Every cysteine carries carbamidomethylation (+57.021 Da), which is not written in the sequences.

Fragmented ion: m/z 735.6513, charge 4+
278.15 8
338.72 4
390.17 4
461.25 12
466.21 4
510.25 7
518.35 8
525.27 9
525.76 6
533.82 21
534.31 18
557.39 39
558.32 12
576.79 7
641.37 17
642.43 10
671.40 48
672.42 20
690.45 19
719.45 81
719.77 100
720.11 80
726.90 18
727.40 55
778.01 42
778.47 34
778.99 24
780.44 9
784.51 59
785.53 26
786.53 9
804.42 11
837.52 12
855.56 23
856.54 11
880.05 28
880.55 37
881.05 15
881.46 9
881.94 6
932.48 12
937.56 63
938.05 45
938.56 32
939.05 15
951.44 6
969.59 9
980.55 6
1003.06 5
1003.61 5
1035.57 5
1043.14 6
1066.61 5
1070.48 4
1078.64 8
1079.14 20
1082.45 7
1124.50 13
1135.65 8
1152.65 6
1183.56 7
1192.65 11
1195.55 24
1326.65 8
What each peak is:
- 557.39: y5
- 671.40: y6 +N
- 784.51: y7 +L
- 855.56: y8 +A
- 969.59: y9 +N
- 1066.61: y10 +P
- 533.82: y10++
- 466.21: b4
- 338.72: b6++ +IP
- 1035.57: b9 +MDI
- 518.35: b9++
- 778.01: b14++
- 880.05: b16++ +GM[Oxidation]
- 937.56: b17++ +D
- 1043.14: b19++ +PN
- 1078.64: b20++ +A
- 719.77: b20+++
- 837.52: y8-H2O
- 951.44: y9-H2O
- 558.32: y5 isotope
- 672.42: y6 isotope
- 856.54: y8 isotope
Ranked matches:
1) RPIVIPMDIVVHAIGM[Oxidation]DPNALNPEIAK 0.75
2) RPIVIPM[Oxidation]DIVVHAIGMDPNALNPEIAK 0.15

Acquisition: Biological source: Acidithiobacillus caldus. Sample details: material: planktonic cells. Protein cleavage by trypsin. The peptides were measured on LTQ Orbitrap Elite. Fragments were measured at unit resolution, so match them within 0.5 m/z.